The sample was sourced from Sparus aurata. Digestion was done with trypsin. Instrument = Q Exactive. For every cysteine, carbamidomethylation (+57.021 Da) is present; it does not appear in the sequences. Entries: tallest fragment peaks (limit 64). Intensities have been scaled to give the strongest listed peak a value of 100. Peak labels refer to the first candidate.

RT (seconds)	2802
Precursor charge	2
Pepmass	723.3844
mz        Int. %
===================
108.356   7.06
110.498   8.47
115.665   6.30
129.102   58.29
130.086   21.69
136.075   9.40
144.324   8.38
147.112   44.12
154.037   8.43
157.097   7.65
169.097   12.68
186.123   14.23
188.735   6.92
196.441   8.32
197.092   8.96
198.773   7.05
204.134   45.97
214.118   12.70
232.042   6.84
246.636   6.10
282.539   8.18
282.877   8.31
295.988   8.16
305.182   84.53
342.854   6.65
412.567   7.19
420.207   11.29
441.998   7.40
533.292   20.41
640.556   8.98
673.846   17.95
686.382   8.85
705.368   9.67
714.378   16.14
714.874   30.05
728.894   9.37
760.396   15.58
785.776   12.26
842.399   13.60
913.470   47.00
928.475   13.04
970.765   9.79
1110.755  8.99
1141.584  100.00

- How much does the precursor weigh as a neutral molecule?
  1444.754 Da, obtained as 2 × (m/z − 1.00728).

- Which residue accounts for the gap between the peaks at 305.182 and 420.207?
  Taking the difference yields 115.025, in agreement with aspartate (D), residue mass 115.027.

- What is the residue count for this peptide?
  Peptide length = 13 residues.

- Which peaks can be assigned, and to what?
  y1-H2O+ (129.102), y1-NH3+ (130.086), y1+ (147.112), a2+ (186.123), b2-NH3+ (197.092), y2+ (204.134), b2+ (214.118), y3+ (305.182), y4+ (420.207), y5+ (533.292), y12++ (673.846), parent-H2O++ (714.378), parent-NH3++ (714.874), b8+ (913.470), b10+ (1141.584)

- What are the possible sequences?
  VNDTVRIDLDTGK
How sure: 99%

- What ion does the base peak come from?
  At m/z 1141.584: b10+, corresponding to the first 10 residues (VNDTVRIDLD), charge 1+.

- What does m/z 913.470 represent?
  The ion b8+ accounts for m/z 913.470: the first 8 residues (VNDTVRID), charge 1+.